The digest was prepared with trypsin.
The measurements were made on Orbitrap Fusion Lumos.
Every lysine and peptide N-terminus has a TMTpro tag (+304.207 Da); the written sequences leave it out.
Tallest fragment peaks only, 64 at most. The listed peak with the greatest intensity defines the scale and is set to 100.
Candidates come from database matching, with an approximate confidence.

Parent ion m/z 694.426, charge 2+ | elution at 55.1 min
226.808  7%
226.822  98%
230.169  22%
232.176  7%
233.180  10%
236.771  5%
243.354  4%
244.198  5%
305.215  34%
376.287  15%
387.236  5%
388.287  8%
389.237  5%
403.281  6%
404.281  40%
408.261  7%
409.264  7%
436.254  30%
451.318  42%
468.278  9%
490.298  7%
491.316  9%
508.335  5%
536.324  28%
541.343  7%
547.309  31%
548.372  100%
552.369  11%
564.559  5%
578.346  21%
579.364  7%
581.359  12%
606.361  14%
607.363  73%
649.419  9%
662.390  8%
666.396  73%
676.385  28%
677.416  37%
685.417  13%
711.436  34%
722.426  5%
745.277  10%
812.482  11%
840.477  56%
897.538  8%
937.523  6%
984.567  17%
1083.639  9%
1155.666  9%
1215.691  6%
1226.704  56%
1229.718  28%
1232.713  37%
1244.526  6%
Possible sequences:
- VSSVYPK, 99%
Mods: only the fixed ones
Formula: C52[13C]14H108N10[15N]4O17
Bond coverage: 6 of 6
Observed mass: 1386.837 Da
Residues the ladder does not order: none
Ion assignments: 548.372 is y2, 840.477 is b5, 451.318 is y1, 404.281 is b1, 677.416 is b4, 305.215 is tag ion, 711.436 is y3, 578.346 is b3, 984.567 is y6, 376.287 is a1, 685.417 is precursor-H2O++, 812.482 is a5, 649.419 is a4, 491.316 is b2, 897.538 is y5, 937.523 is b6